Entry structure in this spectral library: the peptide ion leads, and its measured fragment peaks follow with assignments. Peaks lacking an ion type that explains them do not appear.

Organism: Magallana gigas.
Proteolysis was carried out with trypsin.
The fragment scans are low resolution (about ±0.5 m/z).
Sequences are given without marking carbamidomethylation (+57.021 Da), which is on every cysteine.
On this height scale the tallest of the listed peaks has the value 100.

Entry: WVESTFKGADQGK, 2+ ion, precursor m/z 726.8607
(258.2 16) a2
(286.2 12) b2
(314.2 10) y3-H2O
(315.2 15) y3-NH3
(332.3 22) y3
(415.2 11) b3
(447.3 6) y4
(502.3 5) b4
(575.3 66) y6
(576.2 12) y6+i
(584.4 83) y11^2
(634.0 18) y12^2
(703.4 22) y7
(704.3 10) y7+i
(718.1 100) precursor-H2O^2
(750.5 8) b6
(850.4 23) y8
(851.4 10) y8+i
(878.6 5) b7
(951.5 15) y9
(952.4 8) y9+i
(1006.5 8) b9
(1038.4 36) y10
(1039.5 18) y10+i
(1121.5 47) b10
(1122.5 31) b10+i
(1149.5 10) y11-H2O
(1167.5 43) y11
(1168.5 27) y11+i
(1249.6 10) b11
ID confidence: 0.99

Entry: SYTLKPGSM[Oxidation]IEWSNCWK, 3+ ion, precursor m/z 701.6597
(493.3 8) y3
(538.8 14) b10-H2O^2
(607.3 16) y4
(612.5 30) b11^2
(673.4 7) b6-NH3
(694.3 17) y5
(756.1 32) y12^2
(876.6 26) y14^2
(880.4 35) y6
(881.4 13) y6+i
(886.1 10) b15^2
(927.2 100) y15^2
(970.1 12) b16-H2O^2
(979.1 7) b16^2
(1009.4 12) y7
ID confidence: 0.99